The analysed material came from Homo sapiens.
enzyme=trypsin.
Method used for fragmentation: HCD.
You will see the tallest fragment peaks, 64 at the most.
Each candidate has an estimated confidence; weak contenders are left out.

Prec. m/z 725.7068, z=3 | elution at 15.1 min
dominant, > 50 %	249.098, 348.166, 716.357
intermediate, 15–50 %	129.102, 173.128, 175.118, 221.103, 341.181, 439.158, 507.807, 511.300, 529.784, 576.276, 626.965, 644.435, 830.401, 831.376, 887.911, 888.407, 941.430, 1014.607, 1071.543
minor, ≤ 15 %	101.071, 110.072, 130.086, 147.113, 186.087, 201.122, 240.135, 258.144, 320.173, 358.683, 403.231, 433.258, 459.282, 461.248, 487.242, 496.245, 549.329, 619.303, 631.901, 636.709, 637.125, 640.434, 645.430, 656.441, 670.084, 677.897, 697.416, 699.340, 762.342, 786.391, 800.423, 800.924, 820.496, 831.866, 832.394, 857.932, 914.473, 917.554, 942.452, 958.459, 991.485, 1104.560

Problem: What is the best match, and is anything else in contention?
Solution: (-17.03)-QHVIDGEKTIIQNPTDQQK, confident, 99%

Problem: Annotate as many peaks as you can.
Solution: 101.071 = imm Q, 110.072 = imm H, 129.102 = y1-H2O, 130.086 = y1-NH3, 147.113 = y1, 221.103 = a2, 249.098 = b2, 258.144 = y2-NH3, 320.173 = a3, 348.166 = b3, 358.683 = y6++, 403.231 = y3, 433.258 = a4, 461.248 = b4, 487.242 = b9-H2O++, 496.245 = b9++, 576.276 = b5, 619.303 = y5, 716.357 = y6, 762.342 = b7, 800.423 = y14++, 800.924 = y14++ isotope, 830.401 = y7, 857.932 = y15++, 914.473 = y16++, 941.430 = y8-NH3, 942.452 = b17-NH3++, 958.459 = y8, 991.485 = b9, 1071.543 = y9, 1104.560 = b10

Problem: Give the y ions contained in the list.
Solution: y1, y3, y5, y6, y7, y8, y9, y14, y15 and y16.

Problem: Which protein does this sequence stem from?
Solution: Proliferation-associated protein 2G4 (PA2G4, Q9UQ80), residues 192 to 210.

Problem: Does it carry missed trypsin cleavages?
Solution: After K8; 1 in total.